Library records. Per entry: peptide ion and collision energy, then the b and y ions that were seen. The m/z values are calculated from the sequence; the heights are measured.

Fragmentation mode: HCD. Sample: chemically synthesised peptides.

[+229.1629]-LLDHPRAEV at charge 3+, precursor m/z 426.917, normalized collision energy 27
823.406, 2 "y7";
708.424, 13 "b4";
581.333, 48 "b8 2+";
516.811, 4 "b7 2+";
481.293, 6 "b6 2+";
474.267, 10 "y4";
468.749, 3 "y8 2+";
456.338, 20 "b2";
412.206, 3 "y7 2+";
354.716, 100 "b4 2+";
343.254, 18 "b1";
286.164, 40 "y5 2+";
118.086, 19 "y1"

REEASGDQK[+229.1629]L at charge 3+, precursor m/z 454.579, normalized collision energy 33
873.370, 5 "b8";
745.311, 73 "b7";
732.445, 5 "y4";
630.284, 66 "b6";
617.418, 16 "y3";
615.817, 90 "b9 2+";
603.314, 4 "y9 2+";
573.263, 47 "b5";
489.360, 100 "y2";
486.231, 69 "b4";
415.194, 38 "b3";
373.159, 7 "b7 2+";
287.135, 7 "b5 2+";
286.151, 12 "b2";
132.102, 40 "y1"

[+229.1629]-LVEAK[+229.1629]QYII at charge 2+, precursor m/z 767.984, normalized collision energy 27
1192.714, 8 "y8";
1093.646, 6 "y7";
999.660, 2 "b5";
964.603, 7 "y6";
893.566, 3 "y5";
702.437, 100 "b8 2+";
645.895, 50 "b7 2+";
642.402, 3 "b4";
571.365, 13 "b3";
564.363, 17 "b6 2+";
500.334, 6 "b5 2+";
442.323, 11 "b2";
343.254, 18 "b1";
245.186, 1 "y2"

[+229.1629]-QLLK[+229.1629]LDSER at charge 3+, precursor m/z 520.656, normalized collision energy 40
1202.731, 5 "y8";
1089.646, 2 "y7";
976.562, 3 "y6";
693.424, 21 "b8 2+";
628.903, 9 "b7 2+";
619.305, 7 "y5";
601.869, 14 "y8 2+";
585.387, 55 "b6 2+";
584.397, 46 "b3";
545.327, 7 "y7 2+";
527.873, 7 "b5 2+";
506.221, 9 "y4";
488.785, 2 "y6 2+";
471.313, 70 "b2";
391.194, 69 "y3";
358.229, 30 "b1";
304.162, 2 "y2";
175.119, 100 "y1"

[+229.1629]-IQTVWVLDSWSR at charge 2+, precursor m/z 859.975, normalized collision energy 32
1544.831, 4 "b11";
1376.696, 26 "y11";
1271.720, 6 "b9";
1248.637, 14 "y10";
1184.688, 39 "b8";
1147.589, 9 "y9";
1069.661, 8 "b7";
1048.521, 22 "y8";
956.577, 22 "b6";
862.442, 8 "y7";
857.508, 21 "b5";
763.373, 8 "y6";
671.429, 34 "b4";
650.289, 7 "y5";
572.361, 23 "b3";
535.262, 100 "y4";
471.313, 24 "b2";
448.230, 3 "y3";
343.254, 44 "b1";
262.151, 3 "y2";
175.119, 14 "y1"

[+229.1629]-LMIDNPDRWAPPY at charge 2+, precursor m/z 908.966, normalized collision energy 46
1184.630, 1 "b8";
1115.527, 4 "y9";
1028.528, 5 "b7";
1001.484, 3 "y8";
913.501, 1 "b6";
816.449, 13 "b5";
789.404, 9 "y6";
702.406, 34 "b4";
592.818, 5 "b8 2+";
587.379, 10 "b3";
474.295, 42 "b2";
447.224, 1 "y4";
376.187, 54 "y3";
343.254, 66 "b1";
279.134, 100 "y2";
182.081, 2 "y1"

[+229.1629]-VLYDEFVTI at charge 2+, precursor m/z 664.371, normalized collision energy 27
1196.640, 3 "b8";
1095.592, 82 "b7";
996.524, 100 "b6";
849.456, 78 "b5";
720.413, 12 "b4";
605.386, 3 "b3";
442.323, 4 "b2";
332.218, 3 "y3";
233.150, 98 "y2";
132.102, 8 "y1"